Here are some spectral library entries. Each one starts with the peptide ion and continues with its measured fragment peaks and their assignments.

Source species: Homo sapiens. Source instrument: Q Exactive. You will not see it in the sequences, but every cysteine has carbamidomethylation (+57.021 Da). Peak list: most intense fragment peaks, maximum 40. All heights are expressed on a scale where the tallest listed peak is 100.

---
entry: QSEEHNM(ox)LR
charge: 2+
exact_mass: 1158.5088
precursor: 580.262
ms2:
  - [84.045, 9, "imm(E-H2O)"]
  - [101.072, 12, "a(1)"]
  - [102.056, 12, "imm(E)"]
  - [110.072, 12, "imm(H)"]
  - [117.103, 15]
  - [129.103, 7]
  - [171.077, 6]
  - [175.119, 20, "y(1)"]
  - [198.088, 10, "b(2)-H2O"]
  - [211.108, 12]
  - [216.099, 7, "b(2)"]
  - [228.135, 26]
  - [327.130, 6, "b(3)-H2O"]
  - [343.675, 13, "y(5)^2+"]
  - [371.241, 7, "y(3)-CH4SO"]
  - [456.173, 5, "b(4)-H2O"]
  - [485.285, 14, "y(4)-CH4SO"]
  - [516.232, 13, "y(8)^2+"]
  - [522.740, 10]
  - [530.745, 18]
  - [539.258, 68]
  - [539.752, 85]
  - [548.258, 6, "prec-CH4SO^2+"]
  - [549.283, 17, "y(4)"]
  - [560.280, 11]
  - [562.249, 7]
  - [562.746, 15]
  - [566.222, 6]
  - [571.258, 57, "prec-H2O^2+"]
  - [571.751, 100, "prec-NH3^2+"]
  - [594.218, 6, "b(5)-NH3"]
  - [622.342, 12, "y(5)-CH4SO"]
  - [686.344, 11, "y(5)"]
  - [746.342, 14]
  - [751.385, 7, "y(6)-CH4SO"]
  - [847.391, 12]
  - [880.431, 8, "y(7)-CH4SO"]
  - [934.423, 56]
  - [944.419, 6, "y(7)"]
  - [1045.454, 5]
Assignment confidence: near certain, 99%

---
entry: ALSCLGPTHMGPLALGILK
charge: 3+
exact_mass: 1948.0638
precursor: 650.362
ms2:
  - [136.076, 6]
  - [147.113, 17, "y(1)"]
  - [157.133, 100, "a(2)"]
  - [185.128, 42, "b(2)"]
  - [201.123, 9, "int(LS)"]
  - [213.032, 6]
  - [220.074, 5, "int(SC-CO)"]
  - [229.118, 11]
  - [246.127, 5]
  - [248.069, 26, "int(SC)"]
  - [260.196, 23, "y(2)"]
  - [270.144, 8]
  - [272.159, 6, "b(3)"]
  - [316.112, 7]
  - [358.161, 6]
  - [361.152, 6, "int(LSC)"]
  - [429.197, 12]
  - [430.301, 13, "y(4)"]
  - [524.228, 8, "int(PTHMG)"]
  - [535.286, 10]
  - [543.384, 8, "y(5)"]
  - [575.345, 13, "y(11)^2+"]
  - [674.393, 14, "y(13)^2+"]
  - [674.895, 16, "y(13)^2+ iso1"]
  - [696.837, 7]
  - [702.904, 52, "y(14)^2+"]
  - [759.446, 32, "y(15)^2+"]
  - [761.456, 20]
  - [824.561, 11, "y(8)"]
  - [839.462, 15, "y(16)^2+"]
  - [874.543, 13]
  - [881.580, 30, "y(9)"]
  - [882.977, 52, "y(17)^2+"]
  - [884.497, 10]
  - [945.583, 6]
  - [1012.623, 15, "y(10)"]
  - [1074.619, 9]
  - [1149.682, 6, "y(11)"]
  - [1189.646, 10]
  - [1392.668, 5]
Assignment confidence: near certain, 99%

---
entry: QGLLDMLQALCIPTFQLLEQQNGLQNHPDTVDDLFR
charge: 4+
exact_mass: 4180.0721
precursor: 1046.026
ms2:
  - [435.268, 38, "y(3)"]
  - [474.233, 71, "int(PTFQ)"]
  - [485.755, 28]
  - [510.257, 25, "b(5)-NH3"]
  - [550.298, 43, "y(4)"]
  - [587.314, 38, "int(PTFQL)"]
  - [658.323, 23, "b(6)"]
  - [665.322, 27, "y(5)"]
  - [717.395, 32]
  - [771.407, 23, "b(7)"]
  - [813.899, 27, "y(14)^2+"]
  - [826.388, 87]
  - [870.917, 39, "y(15)^2+"]
  - [899.459, 32, "b(8)"]
  - [926.438, 29, "y(16)-NH3^2+"]
  - [934.938, 29, "y(16)^2+"]
  - [942.468, 25, "y(24)^3+"]
  - [942.789, 29, "y(24)^3+ iso1"]
  - [943.139, 28, "y(24)^3+ iso2"]
  - [953.480, 36, "b(9)-NH3"]
  - [970.500, 48, "b(9)"]
  - [990.454, 53, "y(17)-NH3^2+"]
  - [998.984, 24, "y(17)^2+"]
  - [1054.995, 26, "y(18)-NH3^2+"]
  - [1063.494, 60, "y(18)^2+"]
  - [1077.522, 89, "y(9)"]
  - [1083.577, 32, "b(10)"]
  - [1120.037, 79, "y(19)^2+"]
  - [1152.600, 23]
  - [1153.608, 24]
  - [1176.577, 39, "y(20)^2+"]
  - [1214.588, 22, "y(10)"]
  - [1232.595, 29]
  - [1243.616, 36, "b(11)"]
  - [1255.551, 32]
  - [1314.640, 32]
  - [1356.693, 51, "b(12)"]
  - [1404.685, 40, "y(24)-NH3^2+"]
  - [1413.196, 100, "y(24)^2+"]
  - [1651.778, 29]
Assignment confidence: near certain, 99%

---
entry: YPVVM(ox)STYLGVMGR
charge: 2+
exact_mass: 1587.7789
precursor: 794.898
ms2:
  - [110.071, 29]
  - [120.080, 28]
  - [129.103, 37]
  - [130.086, 20]
  - [132.080, 21]
  - [136.076, 79, "imm(Y)"]
  - [147.112, 28]
  - [159.091, 38]
  - [169.134, 42, "int(PV-CO)"]
  - [175.118, 24, "y(1)"]
  - [187.086, 33]
  - [197.128, 66, "int(PV)"]
  - [201.123, 51]
  - [212.102, 38]
  - [215.138, 34]
  - [233.129, 49, "a(2)"]
  - [261.123, 100, "b(2)"]
  - [296.196, 40, "int(PVV)"]
  - [341.146, 24]
  - [360.192, 72, "b(3)"]
  - [363.180, 27, "y(3)"]
  - [431.265, 23, "a(4)"]
  - [459.256, 42, "b(4)"]
  - [519.272, 54, "y(5)"]
  - [632.357, 27, "y(6)"]
  - [672.333, 24]
  - [680.351, 49]
  - [680.849, 54]
  - [713.364, 63, "y(13)^2+"]
  - [762.891, 40, "prec-CH4SO^2+"]
  - [896.466, 26, "y(8)"]
  - [983.497, 76, "y(9)"]
  - [1020.554, 22]
  - [1066.533, 66, "y(10)-CH4SO"]
  - [1087.493, 23]
  - [1130.534, 58, "y(10)"]
  - [1165.606, 46, "y(11)-CH4SO"]
  - [1229.597, 56, "y(11)"]
  - [1264.662, 20, "y(12)-CH4SO"]
  - [1328.668, 22, "y(12)"]
Assignment confidence: near certain, 99%

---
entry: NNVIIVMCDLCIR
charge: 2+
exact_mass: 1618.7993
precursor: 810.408
ms2:
  - [120.080, 5]
  - [129.101, 4]
  - [147.112, 5]
  - [159.091, 6]
  - [175.119, 9, "y(1)"]
  - [183.149, 3]
  - [184.071, 7]
  - [195.040, 3]
  - [201.098, 4, "a(2)"]
  - [211.144, 3]
  - [212.066, 12, "b(2)-NH3"]
  - [213.159, 3, "int(VI)"]
  - [229.093, 95, "b(2)"]
  - [283.139, 12]
  - [288.203, 3, "y(2)"]
  - [300.166, 10, "a(3)"]
  - [311.135, 13, "b(3)-NH3"]
  - [325.187, 3]
  - [327.203, 3, "int(NVI)"]
  - [328.161, 100, "b(3)"]
  - [333.191, 8]
  - [396.224, 9]
  - [397.183, 4]
  - [424.218, 7, "b(4)-NH3"]
  - [441.244, 25, "b(4)"]
  - [448.232, 7, "y(3)"]
  - [537.300, 4, "b(5)-NH3"]
  - [554.330, 7, "b(5)"]
  - [561.315, 14, "y(4)"]
  - [676.339, 6, "y(5)"]
  - [753.411, 5]
  - [836.372, 19, "y(6)"]
  - [899.501, 11]
  - [967.414, 37, "y(7)"]
  - [1066.481, 55, "y(8)"]
  - [1109.632, 11]
  - [1179.566, 63, "y(9)"]
  - [1224.687, 3]
  - [1292.650, 53, "y(10)"]
  - [1391.716, 6, "y(11)"]
Assignment confidence: near certain, 99%